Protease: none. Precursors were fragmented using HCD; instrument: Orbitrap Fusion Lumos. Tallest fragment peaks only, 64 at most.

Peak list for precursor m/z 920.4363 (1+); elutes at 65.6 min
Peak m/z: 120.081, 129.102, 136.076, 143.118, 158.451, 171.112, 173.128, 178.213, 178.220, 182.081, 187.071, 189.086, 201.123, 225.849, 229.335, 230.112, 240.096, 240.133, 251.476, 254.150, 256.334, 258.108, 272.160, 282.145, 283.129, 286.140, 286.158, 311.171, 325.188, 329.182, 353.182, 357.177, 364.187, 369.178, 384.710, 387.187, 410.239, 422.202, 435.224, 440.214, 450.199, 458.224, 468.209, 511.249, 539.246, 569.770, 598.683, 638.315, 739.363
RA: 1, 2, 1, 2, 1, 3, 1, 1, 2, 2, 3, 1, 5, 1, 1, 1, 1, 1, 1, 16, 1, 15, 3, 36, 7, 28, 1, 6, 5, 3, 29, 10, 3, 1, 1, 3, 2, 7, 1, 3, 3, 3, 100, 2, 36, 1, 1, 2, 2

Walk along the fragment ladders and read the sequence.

Precursor: m/z 920.4363; charge: 1+; neutral mass: 919.429 Da.

b series, read from the N-terminus, beginning at a proton (1.007):
b(n) 282.145: +281.138 = an unassigned stretch
b(n) 353.182: +71.037 = A
b(n) 468.209: +115.027 = D
b(n) 539.246: +71.037 = A
b(n) 638.315: +99.069 = V
b(n) 739.363: +101.048 = T
MH+ less water exceeds the last b ion by 163.06, corresponding to Y

Result: (281.138 Da)ADAVTY, incomplete where a mass is shown.

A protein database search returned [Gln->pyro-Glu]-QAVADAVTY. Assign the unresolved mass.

[Gln->pyro-Glu]-QAV weighs 281.138, for the gap of 281.138.
Calculated mass 919.429 Da; observed 919.429 Da.

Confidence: secure
Identified fragments: 468.209 b(5)+ | 282.145 b(3)+ | 539.246 b(6)+ | 353.182 b(4)+ | 286.140 int. VAD | 254.150 a(3)+ | 258.108 int. ADA | 357.177 int. AVAD | 283.129 y(2)+ | 325.188 a(4)+ | 201.123 int. VT | 387.187 int. DAVT | 440.214 a(5)+ | 187.071 int. AD | 364.187 y(3)-H2O+ | 450.199 b(5)-H2O+ | 272.160 int. AVT | 171.112 int. AV | 739.363 b(8)+ | 638.315 b(7)+ | 182.081 y(1)+ | 511.249 a(6)+ | 143.118 int. AV-CO | 173.128 int. VT-CO | 435.224 y(4)-H2O+ | 136.076 immonium Y